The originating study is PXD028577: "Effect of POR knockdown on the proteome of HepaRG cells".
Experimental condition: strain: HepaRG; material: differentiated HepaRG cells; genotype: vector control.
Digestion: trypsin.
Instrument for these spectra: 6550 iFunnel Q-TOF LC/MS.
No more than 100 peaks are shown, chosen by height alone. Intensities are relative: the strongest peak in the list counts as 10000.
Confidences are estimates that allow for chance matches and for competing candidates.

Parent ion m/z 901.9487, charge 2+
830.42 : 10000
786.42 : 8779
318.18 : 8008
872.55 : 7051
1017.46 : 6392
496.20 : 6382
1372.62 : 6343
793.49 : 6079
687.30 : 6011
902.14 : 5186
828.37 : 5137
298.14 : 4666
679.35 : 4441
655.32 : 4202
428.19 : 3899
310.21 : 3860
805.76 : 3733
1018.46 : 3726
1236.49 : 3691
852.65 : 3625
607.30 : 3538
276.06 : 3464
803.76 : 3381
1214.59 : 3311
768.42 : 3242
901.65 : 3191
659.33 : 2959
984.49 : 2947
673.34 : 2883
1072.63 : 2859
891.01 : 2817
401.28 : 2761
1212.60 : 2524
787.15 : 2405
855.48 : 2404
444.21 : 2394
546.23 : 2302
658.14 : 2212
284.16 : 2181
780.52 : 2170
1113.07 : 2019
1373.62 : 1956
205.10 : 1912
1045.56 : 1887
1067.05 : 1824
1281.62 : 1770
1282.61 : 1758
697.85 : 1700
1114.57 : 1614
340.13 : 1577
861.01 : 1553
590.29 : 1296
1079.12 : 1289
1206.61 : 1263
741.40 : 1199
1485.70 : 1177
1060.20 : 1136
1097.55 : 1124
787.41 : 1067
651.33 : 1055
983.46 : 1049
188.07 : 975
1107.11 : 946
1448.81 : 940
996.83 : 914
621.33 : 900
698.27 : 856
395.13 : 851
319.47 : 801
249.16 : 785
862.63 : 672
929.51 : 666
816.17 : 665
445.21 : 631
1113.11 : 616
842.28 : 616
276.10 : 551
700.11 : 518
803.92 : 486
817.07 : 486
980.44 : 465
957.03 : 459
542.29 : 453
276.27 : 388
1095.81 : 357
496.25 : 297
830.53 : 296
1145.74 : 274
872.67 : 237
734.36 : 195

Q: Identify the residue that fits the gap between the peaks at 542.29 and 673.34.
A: gap=131.05; residue=methionine (M); residue mass=131.04

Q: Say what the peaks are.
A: y1 +W at 205.10; y2 +L at 318.18; y8 at 1017.46; b3 +LPV at 310.21; b5 +MT at 542.29; b6 +M at 673.34; b7 +I at 786.42; b10 +PDV at 1097.55; b11 +D at 1212.60; b12 +C[Carbamidomethyl] at 1372.62; b13 +L at 1485.70; b6-18 at 655.32; b7-18 at 768.42; y8+i at 1018.46; b12+i at 1373.62

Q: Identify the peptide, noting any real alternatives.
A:
#1 LPVMTMIPDVDC[Carbamidomethyl]LLW | high, 99%

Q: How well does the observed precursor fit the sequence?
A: The error is +0.7 ppm, given a calculated m/z of 901.9481.

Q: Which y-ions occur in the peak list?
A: y1, y2 and y8.

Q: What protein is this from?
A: Glutathione reductase, mitochondrial (GSR, P00390), residues 317 to 331.